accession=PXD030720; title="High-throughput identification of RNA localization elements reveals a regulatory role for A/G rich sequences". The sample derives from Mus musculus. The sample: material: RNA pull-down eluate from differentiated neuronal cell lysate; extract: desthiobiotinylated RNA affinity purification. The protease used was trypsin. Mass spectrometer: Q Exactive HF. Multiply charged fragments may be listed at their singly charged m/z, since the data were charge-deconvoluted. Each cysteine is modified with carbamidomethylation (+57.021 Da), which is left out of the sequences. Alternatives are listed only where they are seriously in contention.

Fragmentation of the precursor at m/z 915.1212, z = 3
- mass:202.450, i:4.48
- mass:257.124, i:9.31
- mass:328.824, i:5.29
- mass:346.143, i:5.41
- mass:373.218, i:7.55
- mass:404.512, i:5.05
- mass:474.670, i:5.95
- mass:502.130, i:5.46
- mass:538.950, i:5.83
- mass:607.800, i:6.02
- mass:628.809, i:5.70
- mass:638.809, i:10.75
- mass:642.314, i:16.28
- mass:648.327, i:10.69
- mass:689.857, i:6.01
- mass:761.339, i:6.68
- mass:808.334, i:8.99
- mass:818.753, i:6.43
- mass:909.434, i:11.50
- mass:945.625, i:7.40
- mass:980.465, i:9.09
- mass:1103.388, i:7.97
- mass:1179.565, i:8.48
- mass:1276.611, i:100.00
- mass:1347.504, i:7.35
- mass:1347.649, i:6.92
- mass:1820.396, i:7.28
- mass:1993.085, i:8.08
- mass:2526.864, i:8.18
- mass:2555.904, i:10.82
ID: ISEEQQQLQQALAPAQASSSSSTPTR - high, 90%
Monoisotopic mass: 2742.3420 Da
Share of listed intensity explained: 54%
Bond coverage: 7 of 25
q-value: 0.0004
Protein: Golgin subfamily A member 4 (Golga4, Q91VW5)
Protein's organism: Mus musculus
Identified fragments:
y3 373.22
y6 648.33
y9 909.43
y10 980.47
y12 1179.57
y13 1276.61
y13^2+ 638.81
y14 1347.65
QQ internal 257.12